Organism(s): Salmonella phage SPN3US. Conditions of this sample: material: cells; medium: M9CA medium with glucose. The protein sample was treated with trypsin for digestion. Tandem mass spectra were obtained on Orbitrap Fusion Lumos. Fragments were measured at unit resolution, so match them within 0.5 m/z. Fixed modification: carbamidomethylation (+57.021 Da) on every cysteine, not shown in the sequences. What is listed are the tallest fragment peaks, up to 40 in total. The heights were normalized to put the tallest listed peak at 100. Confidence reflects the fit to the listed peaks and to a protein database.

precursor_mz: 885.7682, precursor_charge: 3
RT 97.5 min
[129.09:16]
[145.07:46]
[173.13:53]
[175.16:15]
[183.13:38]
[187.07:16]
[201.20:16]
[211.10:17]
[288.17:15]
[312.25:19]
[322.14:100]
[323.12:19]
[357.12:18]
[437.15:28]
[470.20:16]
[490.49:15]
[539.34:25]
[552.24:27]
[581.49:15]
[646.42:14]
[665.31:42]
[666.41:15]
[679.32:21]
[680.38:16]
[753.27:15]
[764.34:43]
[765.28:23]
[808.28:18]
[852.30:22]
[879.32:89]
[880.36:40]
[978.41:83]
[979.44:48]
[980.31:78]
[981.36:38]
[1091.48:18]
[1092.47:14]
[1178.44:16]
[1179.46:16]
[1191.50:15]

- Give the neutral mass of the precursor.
  2654.283 Da [(m/z − 1.00728) × 3].

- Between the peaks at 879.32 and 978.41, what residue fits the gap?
  Taking the difference yields 99.09, in agreement with valine (V), residue mass 99.07.

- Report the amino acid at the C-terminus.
  Arginine, i.e. R.

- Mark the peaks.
  175.16 (y1 +R), 322.14 (y2 +F), 437.15 (y3 +D), 552.24 (y4 +D), 665.31 (y5 +L), 764.34 (y6 +V), 879.32 (y7 +D), 978.41 (y8 +V), 1091.48 (y9 +I), 1178.44 (y10 +S), 173.13 (b2 +TA), 753.27 (b8), 852.30 (b9 +V), 980.31 (b10 +Q), 539.34 (b11 2+ +P), 646.42 (b13 2+ +IT), 145.07 (a2), 666.41 (y5 13C), 765.28 (y6 13C), 880.36 (y7 13C), 979.44 (y8 13C), 981.36 (b10 13C), 1092.47 (y9 13C)

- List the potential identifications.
  TAEGGAEHVQPITGESIVDVLDDFR (99%)